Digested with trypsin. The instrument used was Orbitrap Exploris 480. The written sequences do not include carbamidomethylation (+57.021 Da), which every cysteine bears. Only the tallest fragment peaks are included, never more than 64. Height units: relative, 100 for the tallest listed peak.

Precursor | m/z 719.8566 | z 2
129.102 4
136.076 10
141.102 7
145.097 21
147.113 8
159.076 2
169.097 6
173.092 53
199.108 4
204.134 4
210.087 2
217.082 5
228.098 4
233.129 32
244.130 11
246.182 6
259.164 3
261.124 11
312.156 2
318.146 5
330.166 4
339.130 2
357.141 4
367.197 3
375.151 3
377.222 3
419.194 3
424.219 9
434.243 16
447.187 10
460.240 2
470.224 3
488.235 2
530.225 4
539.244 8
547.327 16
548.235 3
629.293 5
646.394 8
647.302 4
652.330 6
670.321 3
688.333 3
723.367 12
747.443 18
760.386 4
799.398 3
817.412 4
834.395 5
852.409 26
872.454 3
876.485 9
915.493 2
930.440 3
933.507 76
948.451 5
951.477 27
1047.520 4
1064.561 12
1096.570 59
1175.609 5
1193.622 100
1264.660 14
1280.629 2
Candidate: GTSELVEALN[+0.9840]GYGK, 99%
Modified residues: deamidation on N10; Precursor mass error: -0.1 ppm; Intensity explained: 23%; Backbone bonds with an ion: 11 of 13; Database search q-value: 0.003
What each peak is:
* 951.477 = y9
* 852.409 = y8
* 723.367 = y7
* 1064.561 = y10
* 136.076 = Imm-Y
* 424.219 = y4
* 147.113 = y1
* 539.244 = y5
* 652.330 = y6
* 834.395 = y8-H2O
* 204.134 = y2
* 129.102 = y1-H2O
* 330.166 = internal-SEL
* 357.141 = b4-H2O
* 228.098 = b3-H2O
* 367.197 = y3
* 375.151 = b4
* 470.224 = b5-H2O
* 159.076 = b2
* 488.235 = b5
* 460.240 = a5
* 1280.629 = y12
* 312.156 = internal-SEL-H2O